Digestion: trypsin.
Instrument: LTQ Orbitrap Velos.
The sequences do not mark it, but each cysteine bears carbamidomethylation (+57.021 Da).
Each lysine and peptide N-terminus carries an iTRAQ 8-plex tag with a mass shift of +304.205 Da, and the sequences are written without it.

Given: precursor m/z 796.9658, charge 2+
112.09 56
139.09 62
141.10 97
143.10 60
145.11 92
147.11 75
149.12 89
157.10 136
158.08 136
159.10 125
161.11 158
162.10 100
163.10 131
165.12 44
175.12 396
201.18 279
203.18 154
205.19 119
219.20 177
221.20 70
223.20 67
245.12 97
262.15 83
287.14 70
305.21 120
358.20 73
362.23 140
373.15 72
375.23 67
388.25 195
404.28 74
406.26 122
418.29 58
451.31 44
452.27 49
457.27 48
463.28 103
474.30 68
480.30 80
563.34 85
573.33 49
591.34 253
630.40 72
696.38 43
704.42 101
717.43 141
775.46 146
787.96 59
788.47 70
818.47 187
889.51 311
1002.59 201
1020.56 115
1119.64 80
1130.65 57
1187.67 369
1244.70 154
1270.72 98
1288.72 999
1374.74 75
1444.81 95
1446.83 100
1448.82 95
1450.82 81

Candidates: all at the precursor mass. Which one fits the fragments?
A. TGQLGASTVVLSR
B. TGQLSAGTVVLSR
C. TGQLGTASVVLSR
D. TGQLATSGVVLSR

TGQLATSGVVLSR, listed as D.

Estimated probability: 0.99
Annotated peaks: y1+ at 175.12 | y12+ at 1187.67 | y9+ at 889.51 | b3+ at 591.34 | y10+ at 1002.59 | y8+ at 818.47 | b5+ at 775.46 | y7+ at 717.43 | internal GV at 157.10 | b1+ at 406.26 | b8+ at 1020.56 | b2+ at 463.28 | b4+ at 704.42 | y2-NH3+ at 245.12 | a3+ at 563.34 | y2+ at 262.15 | b9+ at 1119.64 | y3-NH3+ at 358.20 | y6+ at 630.40 | y4+ at 474.30 | y3+ at 375.23 | p-H2O++ at 787.96 | y11+ at 1130.65 | Imm-R-NH3 at 112.09 | b3-H2O+ at 573.33 | y4-NH3+ at 457.27